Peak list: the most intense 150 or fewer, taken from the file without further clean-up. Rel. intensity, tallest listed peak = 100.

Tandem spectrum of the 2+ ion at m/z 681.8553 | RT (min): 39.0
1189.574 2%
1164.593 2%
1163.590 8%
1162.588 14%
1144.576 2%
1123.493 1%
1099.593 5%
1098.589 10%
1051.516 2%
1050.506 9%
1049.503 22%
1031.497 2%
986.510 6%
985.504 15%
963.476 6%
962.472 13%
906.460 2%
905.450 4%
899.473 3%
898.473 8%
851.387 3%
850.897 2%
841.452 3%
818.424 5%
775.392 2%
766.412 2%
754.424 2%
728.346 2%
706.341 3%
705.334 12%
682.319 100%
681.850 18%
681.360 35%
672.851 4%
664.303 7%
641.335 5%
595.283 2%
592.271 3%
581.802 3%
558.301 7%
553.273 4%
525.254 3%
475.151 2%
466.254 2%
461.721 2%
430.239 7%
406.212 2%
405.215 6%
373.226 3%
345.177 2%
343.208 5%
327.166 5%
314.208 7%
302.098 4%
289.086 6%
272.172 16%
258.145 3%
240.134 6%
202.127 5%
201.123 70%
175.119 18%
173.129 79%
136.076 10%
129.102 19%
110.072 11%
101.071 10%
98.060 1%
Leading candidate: TVLSGSIM[Oxidation]QGTPR (prob. 0.99)
Modifications: oxidation on M8
Monoisotopic mass: 1361.6973 Da
Explained intensity: 61%
Bonds covered: 10 of 12
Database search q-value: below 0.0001
Source protein: Nuclear receptor corepressor 1 (Ncor1, Q60974)
Location: 1301-1313
Neutral mass: 1361.696 Da
Ion assignments:
101.071,imm Q
173.129,a2
175.119,y1
201.123,b2
202.127,b2 isotope
240.134,int. LSG-H2O
258.145,int. LSG
272.172,y2
314.208,b3
345.177,int. LSGS
430.239,y4
525.254,y10++
558.301,y5
581.802,y11++
641.335,y6-CH4SO
672.851,precursor-H2O++
705.334,y6
706.341,y6 isotope
754.424,y7-CH4SO
818.424,y7
841.452,y8-CH4SO
898.473,y9-CH4SO
899.473,y9-CH4SO isotope
905.450,y8
906.460,y8 isotope
962.472,y9
963.476,y9 isotope
985.504,y10-CH4SO
986.510,y10-CH4SO isotope
1031.497,y10-H2O
1049.503,y10
1050.506,y10 isotope
1051.516,y10 2nd isotope
1098.589,y11-CH4SO
1099.593,y11-CH4SO isotope
1144.576,y11-H2O
1162.588,y11
1163.590,y11 isotope
1164.593,y11 2nd isotope

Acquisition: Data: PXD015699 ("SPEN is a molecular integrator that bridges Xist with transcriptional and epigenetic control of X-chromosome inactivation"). The sample was prepared from Mus musculus. Cleavage enzyme: trypsin. Tandem mass spectra were obtained on Q Exactive HF-X by means of HCD fragmentation.